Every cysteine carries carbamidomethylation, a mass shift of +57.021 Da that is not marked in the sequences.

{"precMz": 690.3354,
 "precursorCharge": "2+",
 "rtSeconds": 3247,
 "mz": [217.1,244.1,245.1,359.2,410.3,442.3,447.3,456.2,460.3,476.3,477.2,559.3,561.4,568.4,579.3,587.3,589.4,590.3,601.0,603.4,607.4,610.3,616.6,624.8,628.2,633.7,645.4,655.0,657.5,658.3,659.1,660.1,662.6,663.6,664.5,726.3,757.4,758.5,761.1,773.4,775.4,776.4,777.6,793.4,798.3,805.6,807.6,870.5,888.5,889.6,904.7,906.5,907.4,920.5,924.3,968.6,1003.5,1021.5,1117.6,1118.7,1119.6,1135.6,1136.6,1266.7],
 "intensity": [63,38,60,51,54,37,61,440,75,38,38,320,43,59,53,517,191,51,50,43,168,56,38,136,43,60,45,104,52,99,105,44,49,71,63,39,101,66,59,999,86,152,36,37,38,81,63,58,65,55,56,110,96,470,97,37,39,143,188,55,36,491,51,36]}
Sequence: IMNTFSVMPS[+27.9949]PK
Match probability: 85%
Lower-ranked matches: other (confidence 15%)
Mods: formylation on S10; Matched intensity: 70%; Backbone bonds with an ion: 7 of 11; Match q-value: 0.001; Residues the ladder does not order: N3-T4, S6-V7, P9-S10, P11-K12
Interpreted peaks:
| m/z | ion |
|---|---|
| 217.1 | a2 |
| 244.1 | y2 |
| 245.1 | b2 |
| 442.3 | b4-18 |
| 456.2 | y4 |
| 460.3 | b4 |
| 559.3 | y10-18^2 |
| 568.4 | y10^2 |
| 579.3 | a5 |
| 587.3 | y5 |
| 589.4 | b5-18 |
| 607.4 | b5 |
| 624.8 | y11-18^2 |
| 773.4 | y7 |
| 775.4 | b7-18 |
| 776.4 | b7-17 |
| 777.6 | b7-17+i |
| 793.4 | b7 |
| 906.5 | b8-18 |
| 920.5 | y8 |
| 924.3 | b8 |
| 1021.5 | y9 or b9 |
| 1117.6 | y10-18 |
| 1118.7 | y10-18+i |
| 1135.6 | y10 |
| 1266.7 | y11 |

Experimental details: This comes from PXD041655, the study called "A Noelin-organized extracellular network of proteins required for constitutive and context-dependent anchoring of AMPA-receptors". Species listed for the study: Mus musculus and Rattus norvegicus. The protease used was trypsin. Fragmented by CID. Expect fragment mass errors of up to 0.5 m/z.